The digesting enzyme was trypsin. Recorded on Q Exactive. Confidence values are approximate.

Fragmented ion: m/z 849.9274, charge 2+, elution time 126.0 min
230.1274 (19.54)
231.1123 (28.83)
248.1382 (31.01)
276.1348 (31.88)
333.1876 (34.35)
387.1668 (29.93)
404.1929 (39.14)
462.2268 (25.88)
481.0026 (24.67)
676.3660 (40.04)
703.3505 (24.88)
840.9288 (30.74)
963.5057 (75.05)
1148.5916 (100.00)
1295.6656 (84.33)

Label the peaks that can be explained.
  333.1876 y3
  462.2268 y4
  676.3660 y6
  963.5057 y9
  1148.5916 y11
  1295.6656 y12
  276.1348 b2
  404.1929 b3
  703.3505 y13-H2O++
  387.1668 b3-NH3
  248.1382 a2
  840.9288 precursor-H2O++

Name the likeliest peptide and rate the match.
QFQFGQSTVTLETGR (very strong, 99%)

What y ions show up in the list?
y3, y4, y6, y9, y11 and y12.

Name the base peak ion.
That peak, m/z 1148.5916, is y11: the last 11 residues (GQSTVTLETGR), charge 1+.